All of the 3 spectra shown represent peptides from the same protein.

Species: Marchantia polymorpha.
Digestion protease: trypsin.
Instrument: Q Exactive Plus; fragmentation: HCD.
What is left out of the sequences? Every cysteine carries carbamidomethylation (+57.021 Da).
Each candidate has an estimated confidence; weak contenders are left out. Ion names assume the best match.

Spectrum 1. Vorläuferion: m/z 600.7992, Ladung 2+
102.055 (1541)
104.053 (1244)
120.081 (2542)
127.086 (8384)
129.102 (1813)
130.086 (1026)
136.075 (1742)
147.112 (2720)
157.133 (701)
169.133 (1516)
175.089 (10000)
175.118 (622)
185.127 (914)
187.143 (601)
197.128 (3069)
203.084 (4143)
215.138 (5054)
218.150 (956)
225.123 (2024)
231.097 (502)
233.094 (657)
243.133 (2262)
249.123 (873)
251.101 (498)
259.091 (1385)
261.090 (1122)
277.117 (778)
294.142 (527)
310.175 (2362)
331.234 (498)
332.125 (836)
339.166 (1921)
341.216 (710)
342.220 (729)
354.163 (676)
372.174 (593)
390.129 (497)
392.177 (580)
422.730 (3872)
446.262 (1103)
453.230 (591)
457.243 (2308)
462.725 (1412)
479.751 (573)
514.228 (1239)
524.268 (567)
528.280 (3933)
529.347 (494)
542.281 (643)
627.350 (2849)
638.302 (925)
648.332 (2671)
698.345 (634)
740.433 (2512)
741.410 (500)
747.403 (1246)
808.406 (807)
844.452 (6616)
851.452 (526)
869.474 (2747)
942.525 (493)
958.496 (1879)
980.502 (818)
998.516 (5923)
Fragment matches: 147.112: y1, 310.175: y2, 457.243: y3, 528.280: y4, 627.350: y5, 740.433: y6, 869.474: y7, 998.516: y8, 203.084: b2, 332.125: b3, 129.102: y1-18, 130.086: y1-17, 980.502: y8-18, 175.089: a2, 215.138: internal EL-28, 225.123: internal EL-18, 231.097: internal EE-28, 233.094: internal ME-28, 243.133: internal EL, 259.091: internal EE, 261.090: internal ME, 354.163: internal EEL-18, 372.174: internal EEL, 390.129: internal MEE, 102.055: E immonium, 104.053: M immonium, 120.081: F immonium, 136.075: Y immonium
Peptide: AMEELVAFYK 90%

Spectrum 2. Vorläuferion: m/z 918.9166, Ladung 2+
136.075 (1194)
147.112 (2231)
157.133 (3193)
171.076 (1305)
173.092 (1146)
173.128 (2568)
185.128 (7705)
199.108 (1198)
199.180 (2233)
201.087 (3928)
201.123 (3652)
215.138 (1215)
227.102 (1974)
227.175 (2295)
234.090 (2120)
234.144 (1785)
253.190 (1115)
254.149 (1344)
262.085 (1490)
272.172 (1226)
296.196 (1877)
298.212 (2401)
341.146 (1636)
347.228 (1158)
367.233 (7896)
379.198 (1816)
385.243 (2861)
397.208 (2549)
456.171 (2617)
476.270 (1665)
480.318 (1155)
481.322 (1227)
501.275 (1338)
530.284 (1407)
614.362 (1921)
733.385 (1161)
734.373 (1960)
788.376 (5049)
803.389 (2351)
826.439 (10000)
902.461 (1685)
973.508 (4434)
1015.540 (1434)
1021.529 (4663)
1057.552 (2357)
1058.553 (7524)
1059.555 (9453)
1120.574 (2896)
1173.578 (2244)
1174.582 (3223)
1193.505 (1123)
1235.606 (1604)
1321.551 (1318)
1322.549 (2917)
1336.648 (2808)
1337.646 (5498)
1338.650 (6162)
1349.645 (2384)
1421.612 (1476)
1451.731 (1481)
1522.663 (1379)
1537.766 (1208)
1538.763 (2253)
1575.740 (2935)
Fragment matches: 272.172: y2, 501.275: y5, 614.362: y6, 826.439: y8, 973.508: y9, 1120.574: y10, 1235.606: y11, 1349.645: y12, 1575.740: y14, 788.376: y14(2+), 262.085: b2, 234.090: a2, 341.146: internal PEN, 397.208: internal PDLA, 456.171: internal PEND
Peptide: CTPENDFFPDLASAPR 99%

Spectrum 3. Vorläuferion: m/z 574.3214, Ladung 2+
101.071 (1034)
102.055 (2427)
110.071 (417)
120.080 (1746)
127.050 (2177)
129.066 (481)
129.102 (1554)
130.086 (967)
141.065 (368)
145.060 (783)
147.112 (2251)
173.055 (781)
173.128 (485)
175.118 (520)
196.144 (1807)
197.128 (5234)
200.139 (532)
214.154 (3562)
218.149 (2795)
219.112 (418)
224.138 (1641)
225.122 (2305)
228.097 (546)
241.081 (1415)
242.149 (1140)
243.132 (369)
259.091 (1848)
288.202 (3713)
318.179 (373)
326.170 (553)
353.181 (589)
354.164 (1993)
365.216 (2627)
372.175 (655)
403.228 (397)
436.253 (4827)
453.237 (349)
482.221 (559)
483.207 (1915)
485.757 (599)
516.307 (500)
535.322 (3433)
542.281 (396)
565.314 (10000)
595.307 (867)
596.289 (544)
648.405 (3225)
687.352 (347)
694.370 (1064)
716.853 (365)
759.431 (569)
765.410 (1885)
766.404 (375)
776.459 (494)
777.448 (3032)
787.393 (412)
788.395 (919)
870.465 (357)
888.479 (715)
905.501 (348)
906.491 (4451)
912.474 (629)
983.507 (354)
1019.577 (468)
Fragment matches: 147.112: y1, 218.149: y2, 365.216: y3, 436.253: y4, 535.322: y5, 648.405: y6, 777.448: y7, 906.491: y8, 1019.577: y9, 242.149: b2, 129.102: y1-18, 130.086: y1-17, 200.139: y2-18, 759.431: y7-18, 888.479: y8-18, 224.138: b2-18, 225.122: b2-17, 353.181: b3-18, 354.164: b3-17, 482.221: b4-18, 483.207: b4-17, 595.307: b5-18, 596.289: b5-17, 694.370: b6-18, 765.410: b7-18, 912.474: b8-18, 983.507: b9-18, 101.071: a1, 214.154: a2, 565.314: prec-18(2+), 219.112: internal AF, 241.081: internal EE-18, 243.132: internal LE, 259.091: internal EE, 318.179: internal VAF, 372.175: internal LEE, 102.055: E immonium, 120.080: F immonium
Peptide: QLEELVAFAK 99%

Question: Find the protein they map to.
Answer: Aminotransferase class I/classII large domain-containing protein (AXG93_4472s1000, A0A176VK80).

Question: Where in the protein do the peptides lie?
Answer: CTPENDFFPDLASAPR (231-246), QLEELVAFAK (267-276), AMEELVAFYK (378-387).

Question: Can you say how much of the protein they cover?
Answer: Residue count: 36 covered of 474 total (8%).